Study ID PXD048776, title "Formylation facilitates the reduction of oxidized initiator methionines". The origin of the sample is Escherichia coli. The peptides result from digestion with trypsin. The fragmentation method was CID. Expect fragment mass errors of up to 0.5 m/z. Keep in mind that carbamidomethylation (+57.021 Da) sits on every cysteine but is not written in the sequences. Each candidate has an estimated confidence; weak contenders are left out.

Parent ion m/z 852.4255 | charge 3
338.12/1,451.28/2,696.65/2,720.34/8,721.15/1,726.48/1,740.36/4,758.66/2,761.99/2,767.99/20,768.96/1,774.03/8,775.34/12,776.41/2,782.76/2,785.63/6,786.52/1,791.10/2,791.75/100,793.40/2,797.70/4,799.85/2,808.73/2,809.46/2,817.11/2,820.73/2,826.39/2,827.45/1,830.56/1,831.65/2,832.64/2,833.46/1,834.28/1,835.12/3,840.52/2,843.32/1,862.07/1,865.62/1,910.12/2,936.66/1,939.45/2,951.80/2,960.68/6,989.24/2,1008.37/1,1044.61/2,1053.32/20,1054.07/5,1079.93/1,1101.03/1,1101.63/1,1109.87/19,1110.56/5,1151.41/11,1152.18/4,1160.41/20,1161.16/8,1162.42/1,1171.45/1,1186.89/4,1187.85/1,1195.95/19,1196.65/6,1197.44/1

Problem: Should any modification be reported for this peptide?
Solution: No, there is none to report.

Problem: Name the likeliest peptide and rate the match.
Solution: VDPQTGEVIDQGTLDHLTGQLTAF
Match confidence: 0.99
Not ruled out: nothing close

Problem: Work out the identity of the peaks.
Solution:
y4: 451.28
b17(2+): 910.12
b18(2+): 960.68
b20(2+): 1053.32
b21(2+): 1109.87
b22(2+): 1160.41
b23(2+): 1195.95
y7-NH3: 720.34
b22-H2O(2+): 1151.41
y7-NH3 13C: 721.15

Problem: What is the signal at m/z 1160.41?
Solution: That peak, m/z 1160.41, is b22(2+): the first 22 residues (VDPQTGEVIDQGTLDHLTGQLT), charge 2+.

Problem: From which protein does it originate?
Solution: Quinone reductase (chrR, P0AGE7), residues 156 to 179.

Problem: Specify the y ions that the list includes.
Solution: y4.

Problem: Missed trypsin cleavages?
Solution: Count: 0.